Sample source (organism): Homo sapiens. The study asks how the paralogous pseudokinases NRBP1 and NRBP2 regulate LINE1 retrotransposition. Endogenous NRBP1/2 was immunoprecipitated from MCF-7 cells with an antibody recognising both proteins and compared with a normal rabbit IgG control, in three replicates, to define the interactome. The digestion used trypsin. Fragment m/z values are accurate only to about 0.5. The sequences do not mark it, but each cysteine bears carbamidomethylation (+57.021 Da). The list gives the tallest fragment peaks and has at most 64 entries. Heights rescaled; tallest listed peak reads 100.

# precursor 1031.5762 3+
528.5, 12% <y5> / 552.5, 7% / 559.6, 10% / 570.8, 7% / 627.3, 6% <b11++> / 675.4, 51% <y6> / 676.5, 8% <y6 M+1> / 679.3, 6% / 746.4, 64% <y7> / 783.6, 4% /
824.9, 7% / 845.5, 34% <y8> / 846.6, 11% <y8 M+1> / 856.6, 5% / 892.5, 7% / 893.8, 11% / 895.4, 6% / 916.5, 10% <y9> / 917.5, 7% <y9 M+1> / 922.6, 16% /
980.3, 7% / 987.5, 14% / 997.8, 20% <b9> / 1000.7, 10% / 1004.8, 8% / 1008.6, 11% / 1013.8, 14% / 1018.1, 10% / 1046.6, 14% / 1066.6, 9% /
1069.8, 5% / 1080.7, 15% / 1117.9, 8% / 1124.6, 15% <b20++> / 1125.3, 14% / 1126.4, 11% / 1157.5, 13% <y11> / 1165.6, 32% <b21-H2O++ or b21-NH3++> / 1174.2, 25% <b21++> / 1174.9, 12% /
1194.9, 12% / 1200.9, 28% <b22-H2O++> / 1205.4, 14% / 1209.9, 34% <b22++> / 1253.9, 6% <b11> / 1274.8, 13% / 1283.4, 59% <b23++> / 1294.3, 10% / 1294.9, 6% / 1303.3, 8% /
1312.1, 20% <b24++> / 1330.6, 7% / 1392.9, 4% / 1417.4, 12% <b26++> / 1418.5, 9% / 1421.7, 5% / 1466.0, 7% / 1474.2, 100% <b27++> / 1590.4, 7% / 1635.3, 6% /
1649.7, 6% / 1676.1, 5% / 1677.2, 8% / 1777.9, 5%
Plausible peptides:
1) LNDSNKILVQQTLNILQQLAVAM(ox)GPNIK | 0.90
Modifications: oxidation on M23
Calculated monoisotopic mass: 3091.7064 Da
Precursor error: +0.1 ppm
Backbone bonds with an ion: 11 of 27
Protein match: Cytoskeleton-associated protein 5 (CKAP5, Q14008)
Location: 909-936
Species: Homo sapiens